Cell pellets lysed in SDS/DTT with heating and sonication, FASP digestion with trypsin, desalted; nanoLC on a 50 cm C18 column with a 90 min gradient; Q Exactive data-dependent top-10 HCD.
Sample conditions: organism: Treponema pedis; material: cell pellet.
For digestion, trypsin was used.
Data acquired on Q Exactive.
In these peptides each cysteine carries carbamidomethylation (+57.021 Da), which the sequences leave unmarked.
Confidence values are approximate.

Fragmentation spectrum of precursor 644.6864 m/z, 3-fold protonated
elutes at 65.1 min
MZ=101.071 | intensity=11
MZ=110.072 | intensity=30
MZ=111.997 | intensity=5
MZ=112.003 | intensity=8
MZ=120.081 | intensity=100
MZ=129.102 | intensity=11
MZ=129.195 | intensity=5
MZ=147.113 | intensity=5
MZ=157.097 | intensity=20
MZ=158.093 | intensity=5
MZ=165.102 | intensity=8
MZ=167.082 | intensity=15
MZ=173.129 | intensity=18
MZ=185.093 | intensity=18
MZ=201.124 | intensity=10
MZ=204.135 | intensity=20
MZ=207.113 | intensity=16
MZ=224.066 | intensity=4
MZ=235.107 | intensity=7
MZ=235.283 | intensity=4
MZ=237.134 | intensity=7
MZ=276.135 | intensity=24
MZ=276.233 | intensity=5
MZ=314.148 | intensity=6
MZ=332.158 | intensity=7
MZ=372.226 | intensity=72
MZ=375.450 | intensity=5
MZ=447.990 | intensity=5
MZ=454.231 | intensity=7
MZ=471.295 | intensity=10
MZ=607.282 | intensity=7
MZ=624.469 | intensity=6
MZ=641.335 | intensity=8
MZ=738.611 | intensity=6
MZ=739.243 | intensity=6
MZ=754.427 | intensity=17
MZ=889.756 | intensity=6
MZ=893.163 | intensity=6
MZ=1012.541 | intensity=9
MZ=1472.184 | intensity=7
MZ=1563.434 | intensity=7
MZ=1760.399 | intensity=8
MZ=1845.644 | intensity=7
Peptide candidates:
1) LSPSFFQISGLFHVPAGK, probability 0.90
Chemical formula: C93H138N22O23; Monoisotopic mass: 1931.0305 Da; Share of listed intensity explained: 69%; Source protein: Uncharacterized protein (TPE_2137, S6A4P2); Protein positions: 183-200; Observed mass: 1931.037 Da
Explained peaks: 147.113 [y1], 204.135 [y2], 372.226 [y4], 471.295 [y5], 201.124 [b2], 129.102 [y1-H2O], 173.129 [a2], 157.097 [int. SP-CO], 167.082 [int. SP-H2O], 185.093 [int. SP], 207.113 [int. SF-CO], 235.107 [int. SF], 237.134 [int. HV], 276.135 [int. FQ], 101.071 [imm Q], 110.072 [imm H], 120.081 [imm F]